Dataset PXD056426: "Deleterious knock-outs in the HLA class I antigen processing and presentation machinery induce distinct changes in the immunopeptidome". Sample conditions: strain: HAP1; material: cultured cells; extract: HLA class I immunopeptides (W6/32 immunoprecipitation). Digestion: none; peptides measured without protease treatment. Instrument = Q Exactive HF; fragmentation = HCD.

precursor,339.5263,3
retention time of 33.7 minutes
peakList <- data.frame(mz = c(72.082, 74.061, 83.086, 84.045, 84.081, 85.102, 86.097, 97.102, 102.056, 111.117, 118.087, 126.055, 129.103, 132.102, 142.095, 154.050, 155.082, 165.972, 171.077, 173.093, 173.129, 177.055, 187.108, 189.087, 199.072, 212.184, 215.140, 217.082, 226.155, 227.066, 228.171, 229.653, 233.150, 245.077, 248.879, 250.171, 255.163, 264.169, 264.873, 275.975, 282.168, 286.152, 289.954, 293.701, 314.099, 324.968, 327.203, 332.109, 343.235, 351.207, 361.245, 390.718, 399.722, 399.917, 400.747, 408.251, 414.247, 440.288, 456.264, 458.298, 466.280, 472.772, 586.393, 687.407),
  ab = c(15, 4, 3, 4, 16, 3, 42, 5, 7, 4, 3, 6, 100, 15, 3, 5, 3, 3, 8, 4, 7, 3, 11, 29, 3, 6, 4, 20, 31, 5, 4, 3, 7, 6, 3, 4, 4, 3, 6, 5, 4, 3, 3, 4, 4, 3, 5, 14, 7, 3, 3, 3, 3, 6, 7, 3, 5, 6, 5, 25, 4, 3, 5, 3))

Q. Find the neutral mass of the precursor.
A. First m/z − 1.00728, then × 3: 1015.557 Da.

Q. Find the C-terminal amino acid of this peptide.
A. L/I, that is, leucine or isoleucine.

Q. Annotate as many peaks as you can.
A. y1 at 132.102, y2 at 233.150, y3 at 361.245, y4 at 458.298, y4 2+ at 229.653, y5 at 586.393, y5 2+ at 293.701, y6 2+ at 343.235, y7 2+ at 400.747, b2 at 217.082, b3 at 332.109, y2-H2O at 215.140, y4-H2O at 440.288, y8-H2O 2+ at 456.264, b2-H2O at 199.072, b3-H2O at 314.099, a2 at 189.087, int. KP at 226.155, int. ED-H2O at 227.066, int. VK at 228.171, int. ED at 245.077, int. PKT at 327.203, imm V at 72.082, imm T at 74.061, imm E-H2O at 84.045, imm K-NH3 at 84.081, imm L/I at 86.097, imm E at 102.056

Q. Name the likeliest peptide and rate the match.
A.
#1 SEDVKPKTL 0.99